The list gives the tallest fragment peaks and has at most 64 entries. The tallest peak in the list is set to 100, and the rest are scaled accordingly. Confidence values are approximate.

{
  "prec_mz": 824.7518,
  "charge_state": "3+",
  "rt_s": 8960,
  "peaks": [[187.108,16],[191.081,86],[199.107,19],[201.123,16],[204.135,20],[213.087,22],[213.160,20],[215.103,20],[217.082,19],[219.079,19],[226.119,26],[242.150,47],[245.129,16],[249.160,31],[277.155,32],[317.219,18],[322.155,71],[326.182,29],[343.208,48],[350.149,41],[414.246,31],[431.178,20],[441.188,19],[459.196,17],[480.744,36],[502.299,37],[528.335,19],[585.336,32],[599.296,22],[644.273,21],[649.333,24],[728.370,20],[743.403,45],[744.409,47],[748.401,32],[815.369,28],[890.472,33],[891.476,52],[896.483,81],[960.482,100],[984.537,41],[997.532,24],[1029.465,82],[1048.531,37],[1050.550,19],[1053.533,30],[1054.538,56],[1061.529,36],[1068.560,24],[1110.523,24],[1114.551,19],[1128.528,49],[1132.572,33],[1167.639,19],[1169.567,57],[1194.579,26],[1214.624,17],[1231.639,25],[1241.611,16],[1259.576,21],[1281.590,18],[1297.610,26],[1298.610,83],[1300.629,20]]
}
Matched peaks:
960.482	y9
1029.465	b9
896.483	y9-CH4SO
1128.528	b10
242.150	b2
502.299	y5
480.744	y9^2
1061.529	y10
1132.572	y11
585.336	y6-CH4SO
748.401	y7
815.369	b7
1231.639	y12
1110.523	b10-H2O
649.333	y6
997.532	y10-CH4SO
599.296	b5
644.273	internal-PDVM[+15.9949]GQ
204.135	y2
431.178	internal-TDVD
1167.639	y12-CH4SO
1114.551	y11-H2O
317.219	y3
459.196	internal-NGWT
187.108	y2-NH3
1241.611	b11
Candidates:
1) IQNGWTDVDVIVATPDVM[+15.9949]GQLGK (prob. 0.99)
Modifications: oxidation on M18 | Error: -1.2 ppm | Bonds covered: 14 of 22 | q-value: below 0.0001 | Species: Chlorobaculum tepidum | Observed mass: 2471.234 Da | Order taken from the database: I1-Q2, N3-W5, T6-D7, V8-D9, P15-D16, G19-Q20, G22-K23
Likely also present: YWEDYFSELAPAR/2 at m/z 823.88, with y3 343.208, b2 350.149, y4 414.246, y7 743.403, y8 890.472, y9 1053.533, y11 1297.610

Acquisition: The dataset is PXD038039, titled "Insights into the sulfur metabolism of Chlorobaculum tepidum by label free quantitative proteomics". In terms of species, the sample is from Chlorobaculum tepidum TLS. Sample conditions: material: whole cell lysate; time: 40 hours post incubation. The sample was digested using trypsin. Ions fragmented via HCD.